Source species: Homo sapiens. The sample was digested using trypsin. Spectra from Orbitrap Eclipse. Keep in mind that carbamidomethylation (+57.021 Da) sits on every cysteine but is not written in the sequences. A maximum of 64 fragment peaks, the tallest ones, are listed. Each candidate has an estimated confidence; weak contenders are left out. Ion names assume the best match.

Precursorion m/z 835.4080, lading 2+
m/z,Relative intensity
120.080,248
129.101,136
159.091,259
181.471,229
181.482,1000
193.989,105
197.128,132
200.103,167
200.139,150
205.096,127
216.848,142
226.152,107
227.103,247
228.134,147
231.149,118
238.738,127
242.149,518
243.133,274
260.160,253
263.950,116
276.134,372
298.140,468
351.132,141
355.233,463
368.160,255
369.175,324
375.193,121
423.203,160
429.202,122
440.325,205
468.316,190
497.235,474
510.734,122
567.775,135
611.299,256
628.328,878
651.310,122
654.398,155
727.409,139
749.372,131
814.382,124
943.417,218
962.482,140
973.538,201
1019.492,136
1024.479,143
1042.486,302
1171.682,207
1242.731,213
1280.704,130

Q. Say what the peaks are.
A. 628.33: y6; 242.15: y2-H2O; 497.24: internal PEAAQ; 298.14: internal PEA; 276.13: b3; 369.18: internal PEAA; 1042.49: b9; 243.13: y2-NH3; 611.30: y6-NH3; 260.16: y2; 120.08: imm F; 943.42: b8; 423.20: b4; 1024.48: b9-H2O; 1019.49: y9; 205.10: b2; 814.38: b7; 651.31: b6

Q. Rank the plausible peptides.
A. GFAFVEYEVPEAAQL
Conf.: 99%

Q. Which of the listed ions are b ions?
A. b2, b3, b4, b6, b7, b8 and b9.

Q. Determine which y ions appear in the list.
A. y2, y6 and y9.

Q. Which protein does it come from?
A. Poly(U)-binding-splicing factor PUF60 (PUF60, Q9UHX1), residues 171 to 185.

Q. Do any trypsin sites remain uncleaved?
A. The peptide contains none.